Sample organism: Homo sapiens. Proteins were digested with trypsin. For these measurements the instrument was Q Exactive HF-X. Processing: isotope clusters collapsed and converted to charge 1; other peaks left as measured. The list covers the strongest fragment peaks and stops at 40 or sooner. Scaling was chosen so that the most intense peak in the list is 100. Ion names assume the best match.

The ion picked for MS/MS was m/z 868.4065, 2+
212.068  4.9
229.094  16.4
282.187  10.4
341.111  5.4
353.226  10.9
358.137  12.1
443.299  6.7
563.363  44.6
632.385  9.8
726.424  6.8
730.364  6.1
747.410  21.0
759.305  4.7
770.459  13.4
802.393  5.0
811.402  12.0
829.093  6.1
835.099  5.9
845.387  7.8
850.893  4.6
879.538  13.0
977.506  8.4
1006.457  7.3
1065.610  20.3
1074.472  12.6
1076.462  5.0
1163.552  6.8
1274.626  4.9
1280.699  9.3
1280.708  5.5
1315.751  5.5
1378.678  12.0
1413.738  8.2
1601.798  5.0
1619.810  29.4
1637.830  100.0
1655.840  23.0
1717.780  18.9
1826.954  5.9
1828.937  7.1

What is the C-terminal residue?
It is arginine (R).

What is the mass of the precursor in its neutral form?
The calculation (m/z − 1.00728) × 2 returns 1734.798 Da.

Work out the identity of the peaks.
* 282.187 = y2+ +TR(+6.02)
* 353.226 = y3+ +A
* 563.363 = y5+ +PL
* 730.364 = y6+ +S(+79.97)
* 845.387 = y7+ +D
* 977.506 = y8+ +K(+4.03)
* 1378.678 = y11+ +SQW
* 229.094 = b2+ +NN
* 358.137 = b3+ +E
* 759.305 = b6+ +SQW
* 1006.457 = b8+ +K(+4.03)D
* 632.385 = y6-H3PO4+
* 747.410 = y7-H3PO4+
* 879.538 = y8-H3PO4+
* 1065.610 = y9-H3PO4+
* 1274.626 = y10-NH3+
* 1280.699 = y11-H3PO4+
* 212.068 = b2-NH3+
* 341.111 = b3-NH3+

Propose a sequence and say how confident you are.
* NNESQWK(+4.03)DS(+79.97)PLATR(+6.02): 99%

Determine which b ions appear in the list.
b2, b3, b6 and b8.

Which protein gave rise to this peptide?
Ubiquitin conjugation factor E4 B (UBE4B, O95155), residues 795 to 808.

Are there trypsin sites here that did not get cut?
No, none.